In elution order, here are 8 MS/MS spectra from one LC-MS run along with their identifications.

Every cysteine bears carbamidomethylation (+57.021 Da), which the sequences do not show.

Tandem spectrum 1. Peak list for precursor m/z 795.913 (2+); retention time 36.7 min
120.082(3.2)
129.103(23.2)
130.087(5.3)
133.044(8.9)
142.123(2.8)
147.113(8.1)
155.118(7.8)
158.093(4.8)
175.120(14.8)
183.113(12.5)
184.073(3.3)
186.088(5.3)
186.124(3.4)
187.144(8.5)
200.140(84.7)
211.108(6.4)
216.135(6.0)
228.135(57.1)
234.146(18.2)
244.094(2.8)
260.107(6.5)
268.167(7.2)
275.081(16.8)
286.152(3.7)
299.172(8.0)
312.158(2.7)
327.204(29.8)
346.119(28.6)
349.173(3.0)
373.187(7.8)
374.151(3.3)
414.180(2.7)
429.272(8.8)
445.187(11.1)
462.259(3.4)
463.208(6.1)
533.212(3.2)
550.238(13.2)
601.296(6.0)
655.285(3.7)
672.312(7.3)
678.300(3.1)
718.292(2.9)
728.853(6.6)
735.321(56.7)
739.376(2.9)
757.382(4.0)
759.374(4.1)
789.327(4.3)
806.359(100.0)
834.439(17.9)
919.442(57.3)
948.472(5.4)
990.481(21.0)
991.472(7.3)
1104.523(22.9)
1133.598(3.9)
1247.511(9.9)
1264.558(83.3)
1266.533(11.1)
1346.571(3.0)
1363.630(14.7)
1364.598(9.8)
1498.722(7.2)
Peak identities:
| m/z | ion |
|---|---|
| 147.11 | y1 +K |
| 234.15 | y2 +S |
| 349.17 | y3 +D |
| 462.26 | y4 +L |
| 834.44 | y7 +PFQ |
| 948.47 | y8 +N |
| 1133.60 | y10 +GK |
| 739.38 | y13++ +TDQ |
| 757.38 | b7 |
| 129.10 | y1-H2O |
| 130.09 | y1-NH3 |
| 216.14 | y2-H2O |
| 312.16 | b3-H2O |
| 187.14 | a2 |
| 120.08 | imm(F) |
Matches:
1. LTDQGKNPFQLDSK	0.90
PTMs: none; Matched intensity: 12%; Stretches of unproven order: T2-Q4, G5-K6, P8-Q10
Probably co-isolated: NLVCNAIAGQSCQR/2 at m/z 795.88, with y1 175.12, b2 228.14, b3 327.20, y3 463.21, y4 550.24, b6 672.31, y5 678.30, y6 735.32, y7 806.36, y8 919.44, y9 990.48, y10 1104.52, y11 1264.56, y12 1363.63

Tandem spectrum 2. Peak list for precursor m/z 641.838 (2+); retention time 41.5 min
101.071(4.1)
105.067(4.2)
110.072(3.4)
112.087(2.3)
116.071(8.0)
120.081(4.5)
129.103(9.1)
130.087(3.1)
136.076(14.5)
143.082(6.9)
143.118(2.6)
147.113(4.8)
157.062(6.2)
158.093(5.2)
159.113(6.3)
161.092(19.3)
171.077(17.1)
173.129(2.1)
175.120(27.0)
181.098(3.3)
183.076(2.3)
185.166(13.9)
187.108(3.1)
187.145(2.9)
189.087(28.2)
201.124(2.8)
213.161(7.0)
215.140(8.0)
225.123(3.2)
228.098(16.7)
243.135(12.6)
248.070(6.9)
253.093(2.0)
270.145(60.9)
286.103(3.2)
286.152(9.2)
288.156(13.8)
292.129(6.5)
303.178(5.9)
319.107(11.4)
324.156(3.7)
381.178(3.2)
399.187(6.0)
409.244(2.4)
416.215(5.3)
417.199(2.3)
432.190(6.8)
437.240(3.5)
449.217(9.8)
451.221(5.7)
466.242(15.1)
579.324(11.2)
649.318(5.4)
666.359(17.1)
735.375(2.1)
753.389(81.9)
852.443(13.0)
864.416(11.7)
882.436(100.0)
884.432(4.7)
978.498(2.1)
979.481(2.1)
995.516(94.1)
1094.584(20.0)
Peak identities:
| m/z | ion |
|---|---|
| 175.12 | y1 +R |
| 303.18 | y2 +Q |
| 466.24 | y3 +Y |
| 579.32 | y4 +I |
| 666.36 | y5 +S |
| 753.39 | y6 +S |
| 882.44 | y7 +E |
| 995.52 | y8 +L |
| 1094.58 | y9 +V |
| 189.09 | b2 +TS |
| 288.16 | b3 +V |
| 158.09 | y1-NH3 |
| 286.15 | y2-NH3 |
| 449.22 | y3-NH3 |
| 735.38 | y6-H2O |
| 864.42 | y7-H2O |
| 978.50 | y8-NH3 |
| 171.08 | b2-H2O |
| 270.15 | b3-H2O |
| 161.09 | a2 |
| 159.11 | int. SV-CO |
| 173.13 | int. SI-CO |
| 185.17 | int. VL-CO |
| 187.11 | int. SV |
| 201.12 | int. SI |
| 213.16 | int. VL |
| 215.14 | int. LE-CO |
| 225.12 | int. LE-H2O |
| 243.14 | int. LE |
| 292.13 | int. YQ |
| 417.20 | int. LESS |
| 451.22 | int. SSIY |
| 101.07 | imm(Q) |
| 112.09 | imm(R-NH3) |
| 136.08 | imm(Y) |
Matches:
1. TSVLESSIYQR	0.99
PTMs: none; Matched intensity: 80%; Stretches of unproven order: T1-S2

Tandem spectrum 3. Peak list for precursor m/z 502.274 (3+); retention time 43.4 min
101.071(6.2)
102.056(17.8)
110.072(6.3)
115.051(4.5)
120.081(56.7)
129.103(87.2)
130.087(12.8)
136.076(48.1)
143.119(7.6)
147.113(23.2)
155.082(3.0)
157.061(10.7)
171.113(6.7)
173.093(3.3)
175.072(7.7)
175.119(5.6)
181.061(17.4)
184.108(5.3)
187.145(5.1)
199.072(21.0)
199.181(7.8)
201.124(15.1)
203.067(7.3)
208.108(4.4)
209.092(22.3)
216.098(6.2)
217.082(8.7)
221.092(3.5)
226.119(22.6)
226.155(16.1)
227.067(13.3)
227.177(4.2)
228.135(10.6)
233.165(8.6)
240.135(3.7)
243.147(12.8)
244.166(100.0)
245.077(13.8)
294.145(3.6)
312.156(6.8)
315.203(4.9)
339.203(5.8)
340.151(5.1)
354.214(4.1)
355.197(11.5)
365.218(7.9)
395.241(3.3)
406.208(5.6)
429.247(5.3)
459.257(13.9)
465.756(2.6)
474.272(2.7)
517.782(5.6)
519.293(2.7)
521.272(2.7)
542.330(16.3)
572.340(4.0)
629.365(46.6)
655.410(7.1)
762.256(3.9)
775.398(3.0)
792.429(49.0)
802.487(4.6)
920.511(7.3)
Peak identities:
| m/z | ion |
|---|---|
| 147.11 | y1 +K |
| 244.17 | y2 +P |
| 459.26 | y4 +SQ |
| 572.34 | y5 +L |
| 629.37 | y6 +G |
| 792.43 | y7 +Y |
| 517.78 | y9++ +NK |
| 245.08 | b2 +ED |
| 129.10 | y1-H2O |
| 130.09 | y1-NH3 |
| 226.16 | y2-H2O |
| 354.21 | y3-H2O |
| 355.20 | y3-NH3 |
| 775.40 | y7-NH3 |
| 227.07 | b2-H2O |
| 340.15 | b3-H2O |
| 102.06 | a1 |
| 217.08 | a2 |
| 143.12 | int. GL-CO |
| 171.11 | int. GL |
| 199.18 | int. IL-CO |
| 201.12 | int. LS |
| 216.10 | int. SQ |
| 221.09 | int. YG |
| 226.12 | int. QP |
| 227.18 | int. IL |
| 228.14 | int. LN |
| 243.15 | int. NK |
| 406.21 | int. NKY |
| 519.29 | int. LNKY |
| 101.07 | imm(Q) |
| 136.08 | imm(Y) |
Matches:
1. EDILNKYGLSQPK	0.99
PTMs: none; Matched intensity: 68%; Stretches of unproven order: E1-D2, N5-K6, S10-Q11
Probably co-isolated: SDFILNAPK/2 at m/z 502.78, with b2 203.07, y3 315.20, y4 429.25, y5 542.33, y7 802.49

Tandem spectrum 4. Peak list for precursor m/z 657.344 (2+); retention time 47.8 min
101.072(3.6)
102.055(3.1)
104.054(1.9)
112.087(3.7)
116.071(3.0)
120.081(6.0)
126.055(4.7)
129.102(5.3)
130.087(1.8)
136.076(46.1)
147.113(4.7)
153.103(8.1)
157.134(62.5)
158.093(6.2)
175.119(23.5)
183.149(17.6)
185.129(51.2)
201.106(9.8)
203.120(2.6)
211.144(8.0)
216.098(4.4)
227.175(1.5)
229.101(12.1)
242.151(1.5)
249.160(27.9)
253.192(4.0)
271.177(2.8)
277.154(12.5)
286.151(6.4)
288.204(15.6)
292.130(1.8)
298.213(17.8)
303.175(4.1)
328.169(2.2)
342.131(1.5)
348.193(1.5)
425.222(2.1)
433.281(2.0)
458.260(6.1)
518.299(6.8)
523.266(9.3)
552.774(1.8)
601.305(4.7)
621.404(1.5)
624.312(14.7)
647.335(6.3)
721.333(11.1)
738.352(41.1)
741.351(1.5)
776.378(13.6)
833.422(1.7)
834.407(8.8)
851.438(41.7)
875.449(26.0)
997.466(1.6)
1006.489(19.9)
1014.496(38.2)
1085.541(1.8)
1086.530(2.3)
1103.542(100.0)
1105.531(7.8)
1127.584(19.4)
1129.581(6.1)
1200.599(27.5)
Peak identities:
| m/z | ion |
|---|---|
| 175.12 | y1 +R |
| 288.20 | y2 +L |
| 518.30 | y4 +TE |
| 647.34 | y5 +E |
| 776.38 | y6 +E |
| 875.45 | y7 +V |
| 1006.49 | y8 +M |
| 1103.54 | y9 +P |
| 1200.60 | y10 +P |
| 211.14 | b2 +LP |
| 158.09 | y1-NH3 |
| 271.18 | y2-NH3 |
| 1085.54 | y9-H2O |
| 183.15 | a2 |
| 328.17 | int. PMV |
| 425.22 | int. PPMV |
| 102.06 | imm(E) |
| 104.05 | imm(M) |
| 112.09 | imm(R-NH3) |
Matches:
1. LPPMVEETELR	0.99
PTMs: none; Matched intensity: 35%; Stretches of unproven order: T8-E9
Probably co-isolated: AILYLNTGYQR/2 at m/z 656.36, with b2 185.13, b3 298.21, y4 523.27, y5 624.31, y6 738.35, y7 851.44, y8 1014.50, y9 1127.58

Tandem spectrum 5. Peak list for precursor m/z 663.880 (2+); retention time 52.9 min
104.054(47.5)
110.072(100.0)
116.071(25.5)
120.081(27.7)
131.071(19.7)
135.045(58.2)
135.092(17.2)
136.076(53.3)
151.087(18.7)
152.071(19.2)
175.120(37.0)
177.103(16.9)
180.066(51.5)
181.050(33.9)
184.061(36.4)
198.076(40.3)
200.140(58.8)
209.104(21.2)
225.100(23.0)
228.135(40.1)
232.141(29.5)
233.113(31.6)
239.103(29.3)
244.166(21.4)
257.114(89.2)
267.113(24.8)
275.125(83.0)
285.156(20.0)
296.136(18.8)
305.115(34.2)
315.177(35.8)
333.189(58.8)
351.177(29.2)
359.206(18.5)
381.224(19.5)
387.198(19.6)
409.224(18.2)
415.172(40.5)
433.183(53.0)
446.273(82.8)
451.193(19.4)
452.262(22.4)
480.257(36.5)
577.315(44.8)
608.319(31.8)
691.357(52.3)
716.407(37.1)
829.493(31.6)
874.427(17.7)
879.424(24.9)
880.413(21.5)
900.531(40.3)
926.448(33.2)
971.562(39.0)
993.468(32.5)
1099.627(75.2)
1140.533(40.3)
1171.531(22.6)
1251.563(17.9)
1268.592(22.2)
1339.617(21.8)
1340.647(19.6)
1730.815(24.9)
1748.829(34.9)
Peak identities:
| m/z | ion |
|---|---|
| 175.12 | y1 +R |
| 716.41 | y6 |
| 829.49 | y7 +L |
| 900.53 | y8 +A |
| 971.56 | y9 +A |
| 1099.63 | y11 +GA |
| 228.14 | b2 +NL |
| 285.16 | b3 +G |
| 409.22 | b5-H2O |
| 480.26 | b6-H2O |
| 200.14 | a2 |
Matches:
1. NLGAAALSLNLNR	0.99
PTMs: none; Matched intensity: 19%; Stretches of unproven order: N1-L2, S8-N12

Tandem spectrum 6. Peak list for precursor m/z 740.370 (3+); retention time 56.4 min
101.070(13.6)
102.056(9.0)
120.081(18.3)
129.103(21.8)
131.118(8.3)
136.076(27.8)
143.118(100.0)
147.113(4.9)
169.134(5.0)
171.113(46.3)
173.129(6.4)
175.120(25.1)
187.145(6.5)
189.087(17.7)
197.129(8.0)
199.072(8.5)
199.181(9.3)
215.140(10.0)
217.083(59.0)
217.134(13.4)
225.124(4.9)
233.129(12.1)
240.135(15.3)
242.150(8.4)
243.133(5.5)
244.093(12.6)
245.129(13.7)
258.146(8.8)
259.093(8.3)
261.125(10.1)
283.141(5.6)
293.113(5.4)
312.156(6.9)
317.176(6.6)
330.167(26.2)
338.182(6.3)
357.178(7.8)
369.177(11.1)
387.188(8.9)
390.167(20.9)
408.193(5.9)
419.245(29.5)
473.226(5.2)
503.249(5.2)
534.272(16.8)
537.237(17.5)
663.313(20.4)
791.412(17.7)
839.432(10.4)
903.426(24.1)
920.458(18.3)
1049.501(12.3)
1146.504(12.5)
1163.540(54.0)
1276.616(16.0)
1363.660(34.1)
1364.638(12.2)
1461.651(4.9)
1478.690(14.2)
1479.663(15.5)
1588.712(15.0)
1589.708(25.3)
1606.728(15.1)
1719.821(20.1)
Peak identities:
| m/z | ion |
|---|---|
| 175.12 | y1 +R |
| 419.25 | y3 +MI |
| 534.27 | y4 +D |
| 663.31 | y5 +E |
| 791.41 | y6 +K |
| 920.46 | y7 +E |
| 1049.50 | y8 +E |
| 1163.54 | y9 +N |
| 1276.62 | y10 +L |
| 1363.66 | y11 +S |
| 1478.69 | y12 +D |
| 1606.73 | y13 +Q |
| 1719.82 | y14 +L |
| 171.11 | b2 +AV |
| 258.15 | b3 +S |
| 387.19 | b4 +E |
| 903.43 | y7-NH3 |
| 1146.50 | y9-NH3 |
| 1461.65 | y12-NH3 |
| 1588.71 | y13-H2O |
| 1589.71 | y13-NH3 |
| 240.14 | b3-H2O |
| 369.18 | b4-H2O |
| 143.12 | a2 |
| 189.09 | int. SE-CO |
| 199.07 | int. SE-H2O |
| 215.14 | int. EI-CO |
| 217.08 | int. SE |
| 225.12 | int. EI-H2O |
| 242.15 | int. LQ |
| 243.13 | int. EI |
| 244.09 | int. QD |
| 259.09 | int. EE |
| 312.16 | int. SEI-H2O |
| 330.17 | int. SEI |
| 357.18 | int. LQD |
| 101.07 | imm(Q) |
| 102.06 | imm(E) |
Matches:
1. AVSEILQDSLNEEKEDMIR	0.99
PTMs: none; Matched intensity: 73%; Stretches of unproven order: A1-V2, M17-I18

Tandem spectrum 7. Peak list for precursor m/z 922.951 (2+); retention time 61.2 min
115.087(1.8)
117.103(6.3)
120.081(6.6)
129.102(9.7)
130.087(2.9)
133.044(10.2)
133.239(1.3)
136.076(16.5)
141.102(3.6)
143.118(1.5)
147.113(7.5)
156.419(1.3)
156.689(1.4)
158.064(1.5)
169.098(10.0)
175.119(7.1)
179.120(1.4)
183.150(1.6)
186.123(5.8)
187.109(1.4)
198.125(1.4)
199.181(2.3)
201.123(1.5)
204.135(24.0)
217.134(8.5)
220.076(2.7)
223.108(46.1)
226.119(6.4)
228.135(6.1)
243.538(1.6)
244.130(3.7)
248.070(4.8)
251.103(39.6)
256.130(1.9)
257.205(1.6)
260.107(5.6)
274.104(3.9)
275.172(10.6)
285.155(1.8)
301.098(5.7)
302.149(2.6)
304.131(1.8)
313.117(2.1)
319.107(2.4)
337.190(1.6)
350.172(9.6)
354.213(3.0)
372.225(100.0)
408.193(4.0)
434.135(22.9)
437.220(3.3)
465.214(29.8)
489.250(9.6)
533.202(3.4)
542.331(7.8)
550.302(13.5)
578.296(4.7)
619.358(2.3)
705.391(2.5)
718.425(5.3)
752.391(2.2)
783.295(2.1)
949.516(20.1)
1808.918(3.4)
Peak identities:
| m/z | ion |
|---|---|
| 147.11 | y1 +K |
| 204.14 | y2 +G |
| 275.17 | y3 +A |
| 372.23 | y4 +P |
| 542.33 | y6 +GI |
| 705.39 | y7 +Y |
| 949.52 | y9 +PF |
| 251.10 | b2 +SY |
| 350.17 | b3 +V |
| 783.30 | b7 |
| 129.10 | y1-H2O |
| 130.09 | y1-NH3 |
| 186.12 | y2-H2O |
| 187.11 | y2-NH3 |
| 354.21 | y4-H2O |
| 223.11 | a2 |
| 141.10 | int. PA-CO |
| 169.10 | int. PA |
| 220.08 | int. CS-CO |
| 226.12 | int. PAG |
| 248.07 | int. CS |
| 260.11 | int. VC |
| 274.10 | int. SAD |
| 301.10 | int. CSA-H2O |
| 319.11 | int. CSA |
| 408.19 | int. PFY |
| 434.14 | int. CSAD |
| 465.21 | int. PFYG |
| 578.30 | int. PFYGI |
| 120.08 | imm(F) |
| 133.04 | imm(C(cam)) |
| 136.08 | imm(Y) |
Matches:
1. SYVCSADIPFYGIPAGK	0.99
PTMs: only the fixed ones; Matched intensity: 80%; Stretches of unproven order: S1-Y2, C4-D7, P9-F10, G12-I13

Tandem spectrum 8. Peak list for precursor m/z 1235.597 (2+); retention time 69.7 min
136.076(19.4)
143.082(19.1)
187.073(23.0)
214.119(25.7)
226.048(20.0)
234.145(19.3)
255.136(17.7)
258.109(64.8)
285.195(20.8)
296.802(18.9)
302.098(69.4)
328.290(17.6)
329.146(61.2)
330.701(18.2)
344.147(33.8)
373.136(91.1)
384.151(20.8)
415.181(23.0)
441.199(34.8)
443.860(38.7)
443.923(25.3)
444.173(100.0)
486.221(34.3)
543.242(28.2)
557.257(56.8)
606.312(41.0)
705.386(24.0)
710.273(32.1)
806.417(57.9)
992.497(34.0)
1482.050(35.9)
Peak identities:
| m/z | ion |
|---|---|
| 234.15 | y2 +SK |
| 606.31 | y6 |
| 705.39 | y7 +V |
| 806.42 | y8 +T |
| 992.50 | y9 +W |
| 344.15 | b3 +LDD |
| 415.18 | b4 +A |
| 486.22 | b5 +A |
| 557.26 | b6 +A |
| 214.12 | int. AAA |
| 258.11 | int. DAA |
| 302.10 | int. DDA |
| 329.15 | int. DAAA |
| 373.14 | int. DDAA |
| 384.15 | int. PNGD |
| 136.08 | imm(Y) |
Matches:
1. LDDAAAVLPNGDYYWTVSGIDSK	0.90
PTMs: none; Matched intensity: 60%; Stretches of unproven order: L1-D3, V7-Y14, S18-D21, S22-K23

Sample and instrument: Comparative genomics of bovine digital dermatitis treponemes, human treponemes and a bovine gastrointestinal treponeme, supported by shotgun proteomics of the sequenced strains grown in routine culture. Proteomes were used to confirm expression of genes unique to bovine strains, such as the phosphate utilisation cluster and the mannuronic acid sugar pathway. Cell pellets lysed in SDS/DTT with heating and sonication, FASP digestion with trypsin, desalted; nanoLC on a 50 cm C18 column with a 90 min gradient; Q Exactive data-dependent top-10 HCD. Recorded for this sample: material: cell pellet. The proteins were cleaved with trypsin. The experiment used Q Exactive as its mass spectrometer.